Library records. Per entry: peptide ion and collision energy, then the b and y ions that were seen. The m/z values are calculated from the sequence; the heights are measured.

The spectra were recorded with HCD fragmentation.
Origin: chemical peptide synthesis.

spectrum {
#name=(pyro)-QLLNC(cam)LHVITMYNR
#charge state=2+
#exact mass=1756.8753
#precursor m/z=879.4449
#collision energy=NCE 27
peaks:
175.119  13 <y1>; 517.266  19 <y8 2+>; 583.266  15 <y4>; 612.281  45 <b5>; 653.823  19 <y10 2+>; 684.313  70 <y5>
710.845  29 <y11 2+>; 767.387  22 <y12 2+>; 797.397  100 <y6>; 862.424  61 <b7>; 896.466  67 <y7>; 961.492  58 <b8>
1033.525  97 <y8>; 1074.576  39 <b9>; 1146.609  28 <y9>; 1175.624  14 <b10>; 1306.665  15 <b11>
}

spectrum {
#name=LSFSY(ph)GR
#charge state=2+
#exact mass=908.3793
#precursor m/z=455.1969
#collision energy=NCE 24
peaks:
175.119  1 <y1>; 201.123  35 <b2>; 232.140  3 <y2>; 355.139  51 <y5 2+>; 398.655  7 <y6 2+>; 475.170  13 <y3>
562.202  55 <y4>; 709.271  100 <y5>; 796.303  72 <y6>
}

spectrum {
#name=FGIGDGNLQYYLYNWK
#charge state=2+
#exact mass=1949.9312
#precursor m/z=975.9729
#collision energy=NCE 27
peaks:
147.113  15 <y1>; 205.097  24 <b2>; 318.181  14 <b3>; 333.192  51 <y2>; 375.203  11 <b4>; 447.235  82 <y3>
490.230  34 <b5>; 547.251  6 <b6>; 610.298  100 <y4>; 661.294  13 <b7>; 723.382  68 <y5>; 774.378  18 <b8>
817.386  13 <y13 2+>; 873.928  16 <y14 2+>; 886.446  80 <y6>; 902.437  20 <b9>; 1049.509  90 <y7>; 1065.500  10 <b10>
1177.568  71 <y8>; 1228.563  8 <b11>; 1290.652  36 <y9>; 1341.647  7 <b12>; 1404.695  12 <y10>; 1461.716  30 <y11>
1504.711  3 <b13>; 1576.743  14 <y12>; 1618.754  4 <b14>; 1633.765  29 <y13>; 1804.833  1 <b15>
}

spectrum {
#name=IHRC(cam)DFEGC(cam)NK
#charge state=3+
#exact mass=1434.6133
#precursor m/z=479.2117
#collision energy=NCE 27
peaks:
147.113  6 <y1>; 204.129  2 <b3 2+>; 251.150  13 <b2>; 261.156  6 <y2>; 284.145  1 <b4 2+>; 341.658  42 <b5 2+>
415.192  13 <b6 2+>; 421.186  2 <y3>; 478.208  29 <y4>; 479.714  21 <b7 2+>; 508.224  7 <b8 2+>; 588.240  8 <b9 2+>
593.242  55 <y9 2+>; 607.250  17 <y5>; 645.261  5 <b10 2+>; 661.772  100 <y10 2+>; 682.309  6 <b5>; 754.319  17 <y6>
829.377  2 <b6>; 869.346  1 <y7>; 958.420  1 <b7>; 1015.441  1 <b8>
}

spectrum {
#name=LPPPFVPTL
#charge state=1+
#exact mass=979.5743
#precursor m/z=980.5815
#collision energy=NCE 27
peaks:
211.144  5 <b2>; 308.197  6 <b3>; 330.202  6 <y3>; 552.318  7 <b5>; 651.386  100 <b6>; 770.445  78 <y7>
849.487  4 <b8>; 867.497  48 <y8>
}

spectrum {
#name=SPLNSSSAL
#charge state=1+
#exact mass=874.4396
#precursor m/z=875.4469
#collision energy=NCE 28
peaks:
185.092  17 <b2>; 203.139  2 <y2>; 290.171  4 <y3>; 298.176  27 <b3>; 377.203  4 <y4>; 412.219  100 <b4>
499.251  74 <b5>; 578.278  21 <y6>; 586.283  28 <b6>; 673.315  28 <b7>; 744.352  46 <b8>; 788.415  15 <y8>
}

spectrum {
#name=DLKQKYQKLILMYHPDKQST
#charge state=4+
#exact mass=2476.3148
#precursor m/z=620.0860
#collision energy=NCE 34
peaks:
104.052  10 <immonium M>; 120.066  72 <y1>; 207.098  48 <y2>; 229.118  24 <b2>; 243.140  1 <b4 2+>; 335.156  9 <y3>
338.169  61 <y6 2+>; 357.213  13 <b3>; 388.719  3 <b6 2+>; 406.698  21 <y7 2+>; 407.197  9 <y10 3+>; 452.748  3 <b7 2+>
463.251  21 <y4>; 485.272  23 <b4>; 488.230  5 <y8 2+>; 501.630  1 <b12 3+>; 516.795  23 <b8 2+>; 553.750  7 <y9 2+>
573.338  31 <b9 2+>; 578.278  14 <y5>; 601.671  7 <b14 3+>; 610.292  18 <y10 2+>; 613.367  7 <b5>; 622.326  3 <y15 3+>
629.880  18 <b10 2+>; 634.022  3 <b15 3+>; 665.024  2 <y16 3+>; 666.834  16 <y11 2+>; 672.364  3 <b16 3+>; 675.331  100 <y6>
686.422  14 <b11 2+>; 707.710  5 <y17 3+>; 715.063  3 <b17 3+>; 723.376  12 <y12 2+>; 750.409  12 <y18 3+>; 751.942  12 <b12 2+>
757.749  3 <b18 3+>; 787.424  10 <y13 2+>; 812.390  11 <y7>; 833.473  11 <b13 2+>; 902.003  5 <b14 2+>; 904.489  6 <b7>
932.985  2 <y15 2+>; 975.453  6 <y8>; 1106.494  6 <y9>; 1219.578  3 <y10>
}

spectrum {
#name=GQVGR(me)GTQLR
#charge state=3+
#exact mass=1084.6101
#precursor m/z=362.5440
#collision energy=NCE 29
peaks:
175.119  10 <y1>; 186.087  16 <b2>; 288.203  3 <y2>; 372.727  1 <y6 2+>; 401.238  52 <y7 2+>; 416.262  4 <y3>
450.772  100 <y8 2+>; 517.309  1 <y4>; 574.331  9 <y5>
}

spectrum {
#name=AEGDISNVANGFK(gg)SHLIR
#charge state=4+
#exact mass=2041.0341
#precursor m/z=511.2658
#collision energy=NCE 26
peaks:
175.119  5 <y1>; 201.087  25 <b2>; 258.108  2 <b3>; 288.203  4 <y2>; 395.888  4 <y9 3+>; 401.287  3 <y3>
419.567  5 <y10 3+>; 434.262  3 <y6 2+>; 452.590  3 <y11 3+>; 486.219  8 <b5>; 507.796  7 <y7 2+>; 519.615  5 <y13 3+>
536.307  31 <y8 2+>; 538.346  3 <y4>; 557.309  6 <y14 3+>; 573.251  2 <b6>; 593.328  82 <y9 2+>; 595.652  2 <y15 3+>
614.659  10 <y16 3+>; 625.378  10 <y5>; 628.847  100 <y10 2+>; 678.381  21 <y11 2+>; 687.294  28 <b7>; 735.402  17 <y12 2+>
778.918  36 <y13 2+>; 786.363  12 <b8>; 835.460  4 <y14 2+>; 857.400  1 <b9>; 867.516  4 <y6>; 1071.606  1 <y8>
}

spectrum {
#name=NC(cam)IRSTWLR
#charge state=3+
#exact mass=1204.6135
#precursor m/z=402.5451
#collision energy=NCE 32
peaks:
175.119  72 <y1>; 237.645  3 <y3 2+>; 275.081  6 <b2>; 288.203  84 <y2>; 409.735  56 <y6 2+>; 466.277  100 <y7 2+>
474.282  62 <y3>; 544.266  2 <b4>; 546.293  67 <y8 2+>; 575.330  12 <y4>; 662.362  24 <y5>
}

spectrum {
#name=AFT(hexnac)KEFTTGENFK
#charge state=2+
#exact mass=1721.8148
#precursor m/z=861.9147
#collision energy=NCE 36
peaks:
147.113  25 <y1>; 219.113  55 <b2>; 294.181  31 <y2>; 408.224  39 <y3>; 537.267  12 <y4>; 594.288  46 <y5>
600.798  27 <y10 2+>; 695.336  59 <y6>; 796.384  70 <y7>; 943.452  98 <y8>; 1072.495  100 <y9>; 1200.589  32 <y10>
}